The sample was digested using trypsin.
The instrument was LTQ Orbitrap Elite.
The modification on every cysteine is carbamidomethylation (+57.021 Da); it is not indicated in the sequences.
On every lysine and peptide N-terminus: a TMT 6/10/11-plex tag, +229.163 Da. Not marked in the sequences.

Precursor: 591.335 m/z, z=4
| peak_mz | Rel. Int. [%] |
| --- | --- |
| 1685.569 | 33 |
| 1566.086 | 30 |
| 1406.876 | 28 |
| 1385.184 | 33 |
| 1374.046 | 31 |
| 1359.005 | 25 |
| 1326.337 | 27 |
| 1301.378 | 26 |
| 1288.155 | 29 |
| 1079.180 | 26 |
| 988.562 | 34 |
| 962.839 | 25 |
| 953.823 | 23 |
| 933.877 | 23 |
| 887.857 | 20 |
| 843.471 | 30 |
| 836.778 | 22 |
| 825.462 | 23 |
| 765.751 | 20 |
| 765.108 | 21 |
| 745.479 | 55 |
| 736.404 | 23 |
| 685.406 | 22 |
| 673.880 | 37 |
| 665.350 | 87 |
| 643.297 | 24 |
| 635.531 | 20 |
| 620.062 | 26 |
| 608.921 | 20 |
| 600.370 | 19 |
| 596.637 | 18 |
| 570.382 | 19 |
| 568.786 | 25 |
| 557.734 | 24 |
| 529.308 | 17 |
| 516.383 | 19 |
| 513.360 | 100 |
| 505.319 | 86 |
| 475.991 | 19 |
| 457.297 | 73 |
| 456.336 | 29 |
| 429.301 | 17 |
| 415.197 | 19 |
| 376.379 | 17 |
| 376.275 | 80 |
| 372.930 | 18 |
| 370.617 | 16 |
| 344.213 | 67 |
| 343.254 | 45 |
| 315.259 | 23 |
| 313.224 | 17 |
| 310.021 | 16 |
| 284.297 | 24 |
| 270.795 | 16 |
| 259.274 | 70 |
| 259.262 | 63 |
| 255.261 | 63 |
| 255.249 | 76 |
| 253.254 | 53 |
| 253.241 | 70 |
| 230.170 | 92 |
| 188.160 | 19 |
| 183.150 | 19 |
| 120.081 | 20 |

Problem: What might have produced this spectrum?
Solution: NILN(deam)GTVFREPILCEK
Est. probability: 99%

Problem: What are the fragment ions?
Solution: {"immonium F": 120.081, "intact tag": 230.170, "b1": 344.213, "y1": 376.275, "a2": 429.301, "b2": 457.297, "y2": 505.319, "b3": 570.382, "y3": 665.350, "b4": 685.406, "b11^2+": 736.404, "b6-H2O": 825.462, "b6": 843.471, "y6": 988.562}